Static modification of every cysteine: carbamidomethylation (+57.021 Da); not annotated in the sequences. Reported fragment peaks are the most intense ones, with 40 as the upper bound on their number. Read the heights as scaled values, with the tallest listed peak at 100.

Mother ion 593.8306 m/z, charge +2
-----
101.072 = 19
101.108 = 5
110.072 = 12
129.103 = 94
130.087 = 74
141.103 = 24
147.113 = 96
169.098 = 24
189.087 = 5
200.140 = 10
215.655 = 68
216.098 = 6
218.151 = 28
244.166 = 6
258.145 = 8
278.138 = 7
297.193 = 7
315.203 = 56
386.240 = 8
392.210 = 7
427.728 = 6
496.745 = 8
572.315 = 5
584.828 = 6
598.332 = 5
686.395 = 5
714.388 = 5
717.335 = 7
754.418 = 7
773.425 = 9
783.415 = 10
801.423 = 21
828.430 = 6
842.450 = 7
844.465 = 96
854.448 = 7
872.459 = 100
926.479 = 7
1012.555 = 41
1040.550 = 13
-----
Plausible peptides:
- TSQVRAASAPAK | 99%
Theoretical neutral mass: 1185.6466 Da; Error: +0.1 ppm; Explained intensity: 85%; Backbone bonds with an ion: 7 of 11; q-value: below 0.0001; Protein: Treacle protein (Tcof1, O08784); Position in protein: 781-792
Annotated peaks:
-----
101.072 = 19 immonium Q
101.108 = 5 immonium K
110.072 = 12 none
129.103 = 94 y1-H2O
130.087 = 74 y1-NH3
141.103 = 24 int AP-CO
147.113 = 96 y1
169.098 = 24 int AP
189.087 = 5 b2
200.140 = 10 y2-H2O
215.655 = 68 none
216.098 = 6 int SQ
218.151 = 28 y2
244.166 = 6 none
258.145 = 8 none
278.138 = 7 none
297.193 = 7 y3-H2O
315.203 = 56 y3
386.240 = 8 y4
392.210 = 7 b8-H2O²⁺
427.728 = 6 b9-H2O²⁺
496.745 = 8 none
572.315 = 5 b5
584.828 = 6 p-H2O²⁺
598.332 = 5 none
686.395 = 5 a7
714.388 = 5 b7
717.335 = 7 none
754.418 = 7 y8-NH3
773.425 = 9 a8
783.415 = 10 b8-H2O
801.423 = 21 b8
828.430 = 6 none
842.450 = 7 none
844.465 = 96 a9
854.448 = 7 b9-H2O
872.459 = 100 b9
926.479 = 7 none
1012.555 = 41 a11
1040.550 = 13 b11
-----

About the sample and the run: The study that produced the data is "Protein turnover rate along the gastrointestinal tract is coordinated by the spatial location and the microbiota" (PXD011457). Sample origin: Mus musculus. Conditions of this sample: fraction: SAX fraction pH 11. Proteolytic enzyme: trypsin. Tandem mass spectra were obtained by HCD.